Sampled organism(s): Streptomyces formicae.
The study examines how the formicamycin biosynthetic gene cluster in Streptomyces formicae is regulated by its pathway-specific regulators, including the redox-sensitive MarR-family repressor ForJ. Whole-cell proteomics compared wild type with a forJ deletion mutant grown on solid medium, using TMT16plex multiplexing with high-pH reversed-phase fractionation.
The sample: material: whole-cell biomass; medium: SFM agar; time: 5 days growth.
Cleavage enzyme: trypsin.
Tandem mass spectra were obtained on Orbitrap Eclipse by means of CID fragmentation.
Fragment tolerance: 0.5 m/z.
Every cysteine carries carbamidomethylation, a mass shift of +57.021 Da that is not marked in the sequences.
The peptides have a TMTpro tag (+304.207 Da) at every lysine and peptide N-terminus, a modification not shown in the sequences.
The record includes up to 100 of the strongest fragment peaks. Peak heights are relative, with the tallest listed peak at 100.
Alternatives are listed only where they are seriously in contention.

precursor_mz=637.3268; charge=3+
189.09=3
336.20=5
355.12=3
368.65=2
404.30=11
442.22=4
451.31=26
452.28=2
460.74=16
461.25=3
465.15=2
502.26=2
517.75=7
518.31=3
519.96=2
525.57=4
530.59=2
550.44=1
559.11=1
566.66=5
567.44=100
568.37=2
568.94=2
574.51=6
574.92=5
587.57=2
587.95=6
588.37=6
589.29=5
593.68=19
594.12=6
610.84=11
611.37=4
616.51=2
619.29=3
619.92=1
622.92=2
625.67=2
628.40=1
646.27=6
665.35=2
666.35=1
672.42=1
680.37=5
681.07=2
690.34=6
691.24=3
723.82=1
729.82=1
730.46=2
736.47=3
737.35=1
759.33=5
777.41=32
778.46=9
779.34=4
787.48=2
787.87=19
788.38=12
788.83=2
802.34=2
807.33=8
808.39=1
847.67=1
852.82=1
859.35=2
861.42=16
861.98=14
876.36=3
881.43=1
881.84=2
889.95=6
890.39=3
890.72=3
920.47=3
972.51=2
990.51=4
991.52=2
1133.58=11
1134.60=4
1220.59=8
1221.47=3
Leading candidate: EACAALNVSPQEFGL - firm
Modified residues: only the fixed ones
Chemical formula: C77[13C]7H133N19[15N]2O27S
Theoretical neutral mass: 1908.9576 Da
Error: +0.5 ppm
Explained intensity: 60%
Backbone bonds with an ion: 10 of 14
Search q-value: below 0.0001
Protein: Putative tellurium resistance protein (KY5_7943c, A0A291QML5)
Position in protein: 167-181
Species: Streptomyces formicae
Neutral mass: 1908.959 Da
Residues whose order the peaks leave open: E1-C3, P10-E12
Peak identities: 189.09 y(2); 336.20 y(3); 690.34 y(6); 777.41 y(7); 876.36 y(8); 990.51 y(9); 665.35 b(3); 736.47 b(4); 807.33 b(5); 404.30 b(5) 2+; 920.47 b(6); 460.74 b(6) 2+; 517.75 b(7) 2+; 1133.58 b(8); 567.44 b(8) 2+; 1220.59 b(9); 610.84 b(9) 2+; 787.87 b(12) 2+; 861.42 b(13) 2+; 889.95 b(14) 2+; 759.33 y(7)-H2O; 666.35 b(3) isotope; 691.24 y(6) isotope; 737.35 b(4) isotope; 778.46 y(7) isotope; 808.39 b(5) isotope; 991.52 y(9) isotope; 1134.60 b(8) isotope; 1221.47 b(9) isotope